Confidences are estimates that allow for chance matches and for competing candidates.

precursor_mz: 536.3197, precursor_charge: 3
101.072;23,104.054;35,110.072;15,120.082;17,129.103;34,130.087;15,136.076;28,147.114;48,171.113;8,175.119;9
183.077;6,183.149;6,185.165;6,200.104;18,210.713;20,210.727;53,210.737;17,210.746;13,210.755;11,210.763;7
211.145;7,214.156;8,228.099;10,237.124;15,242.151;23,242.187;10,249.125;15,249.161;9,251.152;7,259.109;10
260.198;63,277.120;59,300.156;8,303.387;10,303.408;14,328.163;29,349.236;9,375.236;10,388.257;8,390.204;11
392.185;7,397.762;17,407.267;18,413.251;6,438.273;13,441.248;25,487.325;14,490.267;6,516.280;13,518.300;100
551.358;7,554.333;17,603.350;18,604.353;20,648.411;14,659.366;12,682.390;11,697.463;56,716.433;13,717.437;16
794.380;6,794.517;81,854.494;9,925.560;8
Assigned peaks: 101.072: Imm-Q, 104.054: Imm-M, 129.103: y1-H2O, 130.087: y1-NH3, 147.114: y1, 183.077: b2-NH3, 200.104: b2, 242.187: y2-H2O, 260.198: y2, 328.163: b3, 349.236: y6++, 388.257: y3, 397.762: y7++, 407.267: PPIV internal, 413.251: a4, 438.273: PIVQ internal, 441.248: b4, 487.325: y4, 551.358: PIVQI internal, 554.333: b5, 648.411: PPIVQI internal, 682.390: b6, 697.463: y6, 794.517: y7, 925.560: y8
Candidates:
* AQQILQMPPIVQIK (confidence 0.99)
Molecular formula: C73H127N19O19S
Monoisotopic mass: 1605.9276 Da
Bonds covered: 11 of 13
Protein's organism: Drosophila melanogaster
Observed mass: 1605.937 Da
Order not shown by the fragments: A1-Q2, P9-I10
Looks chimeric with: GSTYLDLHILDISR [z=3] - 175.119: y1, 375.236: y3, 490.267: y4, 603.350: y5, 716.433: y6

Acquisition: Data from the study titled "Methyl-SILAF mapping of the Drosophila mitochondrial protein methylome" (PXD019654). The sample derives from Drosophila melanogaster. Protease for the digest: trypsin. The peptide ions were fragmented by HCD.